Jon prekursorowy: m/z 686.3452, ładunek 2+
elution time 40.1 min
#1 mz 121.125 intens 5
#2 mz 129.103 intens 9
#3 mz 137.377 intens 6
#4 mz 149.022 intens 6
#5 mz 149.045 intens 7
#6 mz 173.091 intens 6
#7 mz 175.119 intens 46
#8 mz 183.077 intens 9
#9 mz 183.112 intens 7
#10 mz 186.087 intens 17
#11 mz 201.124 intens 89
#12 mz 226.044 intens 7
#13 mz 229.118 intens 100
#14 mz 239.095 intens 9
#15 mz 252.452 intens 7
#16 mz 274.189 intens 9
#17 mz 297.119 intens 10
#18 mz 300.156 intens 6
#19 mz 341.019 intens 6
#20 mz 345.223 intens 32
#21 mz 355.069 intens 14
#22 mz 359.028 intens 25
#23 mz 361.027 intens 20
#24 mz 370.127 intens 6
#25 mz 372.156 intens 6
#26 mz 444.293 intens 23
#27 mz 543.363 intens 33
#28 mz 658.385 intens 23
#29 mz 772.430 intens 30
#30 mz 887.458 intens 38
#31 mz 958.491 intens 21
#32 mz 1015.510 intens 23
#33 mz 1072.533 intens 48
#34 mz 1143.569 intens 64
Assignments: {"175.12": "y1", "186.09": "AGG internal", "201.12": "a2", "229.12": "b2", "274.19": "y2", "300.16": "b3", "345.22": "y3", "444.29": "y4", "543.36": "y5", "658.39": "y6", "772.43": "y7", "887.46": "y8", "958.49": "y9", "1015.51": "y10", "1072.53": "y11", "1143.57": "y12"}
Best match: VEAGGADNDVVAVR
Estimated confidence: 99%
Modified residues: none; Share of listed intensity explained: 79%; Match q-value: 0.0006; Precursor neutral mass: 1370.676 Da

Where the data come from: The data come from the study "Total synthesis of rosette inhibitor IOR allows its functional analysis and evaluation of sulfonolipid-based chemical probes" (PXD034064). The protease here was trypsin.